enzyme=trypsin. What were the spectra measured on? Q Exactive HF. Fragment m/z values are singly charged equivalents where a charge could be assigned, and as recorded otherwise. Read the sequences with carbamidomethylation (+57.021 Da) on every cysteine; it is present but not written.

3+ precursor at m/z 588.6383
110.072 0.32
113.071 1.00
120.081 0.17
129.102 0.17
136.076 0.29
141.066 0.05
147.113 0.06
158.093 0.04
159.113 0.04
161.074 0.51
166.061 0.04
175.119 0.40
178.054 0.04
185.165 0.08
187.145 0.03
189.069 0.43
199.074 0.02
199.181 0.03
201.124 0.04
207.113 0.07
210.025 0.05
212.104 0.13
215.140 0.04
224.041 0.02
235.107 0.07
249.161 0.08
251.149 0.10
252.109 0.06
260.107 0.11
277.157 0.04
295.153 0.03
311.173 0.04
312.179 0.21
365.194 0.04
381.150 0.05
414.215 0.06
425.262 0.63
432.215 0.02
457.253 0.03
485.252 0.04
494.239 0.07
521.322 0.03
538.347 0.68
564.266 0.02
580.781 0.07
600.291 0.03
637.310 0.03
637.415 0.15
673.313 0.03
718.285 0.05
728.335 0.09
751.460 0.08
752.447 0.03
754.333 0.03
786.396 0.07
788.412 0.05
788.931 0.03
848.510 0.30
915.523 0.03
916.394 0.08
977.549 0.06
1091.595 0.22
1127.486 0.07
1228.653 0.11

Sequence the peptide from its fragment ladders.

The uncharged mass of the precursor at m/z 588.6383 (3+) is 1762.893 Da.

Here is the y series, read from the C-terminus and starting from water plus a proton (19.018):
y1 175.119: +156.101 = R
y2 312.179: +137.060 = H
y3 425.262: +113.083 = L/I
y4 538.347: +113.085 = L/I
y5 637.415: +99.068 = V
y6 751.460: +114.045 = N
y7 848.510: +97.050 = P
y8 977.549: +129.039 = E
y9 1091.595: +114.046 = N
y10 1228.653: +137.058 = H
Gap between the last y ion and the whole peptide (MH+): 535.25 = an unassigned stretch

b series, reading in from the N-terminus, initial value a proton (1.007):
b2 189.069: +188.062 = a gap that may be G + M, or S + T (this step gives no order)
b3 260.107: +71.038 = A
b? 673.313: +413.206 = an unassigned stretch
b? 916.394: +243.081 = a gap that may be D + Q, or E + N, or G + W (this step gives no order)
b? 1127.486: +211.092 = a gap that may be N + P (this step gives no order)

Given the precursor mass, the b ion at 260.107 and the y ion at 1228.653 break bonds that are 276.15 apart: a gap that may be L/I + Y (this step gives no order)

These singly charged ions give only part of the sequence: [gap 188.062]A[gap 276.15]HNEPNVLLHR. L = Leu or Ile.

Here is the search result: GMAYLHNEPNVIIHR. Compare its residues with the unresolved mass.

- GM: calculated 188.062, observed 188.062
- YL: calculated 276.147, observed 276.15
Calculated mass 1762.894 Da; observed 1762.893 Da.

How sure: 0.99
What each peak is: y4 (538.347), y3 (425.262), a2 (161.074), b2 (189.069), y1 (175.119), imm. H (110.072), y7 (848.510), imm. Y (136.076), y9 (1091.595), y2 (312.179), y5 (637.415), internal PN (212.104), b3 (260.107), y10 (1228.653), internal LH (251.149), internal YL-CO (249.161), b8 (916.394), y6 (751.460), internal AY-CO (207.113), internal AY (235.107), b14-H2O++ (786.396), internal LHNE (494.239), b10 (1127.486), y8 (977.549), internal HN (252.109), internal YLH (414.215), internal HNE (381.150), internal LHN (365.194), internal YL (277.157), y1-NH3 (158.093), internal AYLH (485.252), internal PNV (311.173), y4-NH3 (521.322), y2-NH3 (295.153), b6 (673.313)